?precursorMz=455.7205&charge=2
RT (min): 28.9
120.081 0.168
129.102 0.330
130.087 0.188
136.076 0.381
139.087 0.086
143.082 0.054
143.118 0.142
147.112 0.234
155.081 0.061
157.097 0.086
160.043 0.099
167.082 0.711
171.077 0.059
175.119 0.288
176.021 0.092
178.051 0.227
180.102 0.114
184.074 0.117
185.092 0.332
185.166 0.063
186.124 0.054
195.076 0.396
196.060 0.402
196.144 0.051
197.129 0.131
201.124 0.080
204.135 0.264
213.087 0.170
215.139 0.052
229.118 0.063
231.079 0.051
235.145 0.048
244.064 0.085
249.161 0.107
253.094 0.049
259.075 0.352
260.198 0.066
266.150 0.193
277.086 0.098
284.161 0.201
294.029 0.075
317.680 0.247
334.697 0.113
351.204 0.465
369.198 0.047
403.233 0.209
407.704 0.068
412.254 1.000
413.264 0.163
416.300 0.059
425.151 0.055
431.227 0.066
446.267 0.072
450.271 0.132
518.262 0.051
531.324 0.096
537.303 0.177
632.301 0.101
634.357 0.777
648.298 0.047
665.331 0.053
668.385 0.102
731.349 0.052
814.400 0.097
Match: EM[Oxidation]PSVFGK [99%]
PTMs: oxidation on M2; Explained intensity: 37%; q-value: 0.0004; Residues the ladder does not order: E1-M2
Annotation:
m/z 120.081: imm F
m/z 129.102: y1-H2O
m/z 130.087: y1-NH3
m/z 147.112: y1
m/z 186.124: y2-H2O
m/z 204.135: y2
m/z 213.087: b2-CH4SO
m/z 259.075: b2-H2O
m/z 266.150: PSV-H2O internal
m/z 277.086: b2
m/z 284.161: PSV internal
m/z 317.680: y6(2+)
m/z 351.204: y3
m/z 431.227: PSVF internal
m/z 450.271: y4
m/z 537.303: y5
m/z 634.357: y6

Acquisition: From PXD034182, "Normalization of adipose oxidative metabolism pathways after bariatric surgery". Sample species: Homo sapiens. Cleavage enzyme: trypsin. Precursors were fragmented using HCD; instrument: Q Exactive HF.